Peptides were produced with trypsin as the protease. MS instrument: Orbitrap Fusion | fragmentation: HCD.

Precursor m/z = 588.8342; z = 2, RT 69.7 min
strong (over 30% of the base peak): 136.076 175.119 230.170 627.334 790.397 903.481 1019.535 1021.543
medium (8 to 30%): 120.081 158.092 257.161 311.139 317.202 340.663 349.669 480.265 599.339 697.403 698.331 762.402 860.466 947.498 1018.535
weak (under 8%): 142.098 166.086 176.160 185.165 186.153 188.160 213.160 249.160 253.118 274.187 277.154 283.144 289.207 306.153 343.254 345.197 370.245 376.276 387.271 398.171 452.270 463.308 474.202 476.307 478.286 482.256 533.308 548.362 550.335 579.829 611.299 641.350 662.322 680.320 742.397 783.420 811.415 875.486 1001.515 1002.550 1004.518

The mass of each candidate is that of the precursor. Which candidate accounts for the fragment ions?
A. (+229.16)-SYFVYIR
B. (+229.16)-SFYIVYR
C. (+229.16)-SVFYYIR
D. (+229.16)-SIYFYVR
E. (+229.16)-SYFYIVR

E

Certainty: very strong, 99%
Peak annotations:
mz,ion
175.119,y1
274.187,y2
387.271,y3
550.335,y4
697.403,y5
860.466,y6
317.202,b1
480.265,b2
627.334,b3
790.397,b4
903.481,b5
1002.550,b6
158.092,y1-NH3
257.161,y2-NH3
370.245,y3-NH3
533.308,y4-NH3
289.207,a1
452.270,a2
599.339,a3
762.402,a4
875.486,a5
579.829,precursor-H2O++
185.165,internal IV-CO
213.160,internal IV
249.160,internal YI-CO
277.154,internal YI
283.144,internal YF-CO
311.139,internal YF
474.202,internal YFY
120.081,imm(F)
136.076,imm(Y)
230.170,whole tag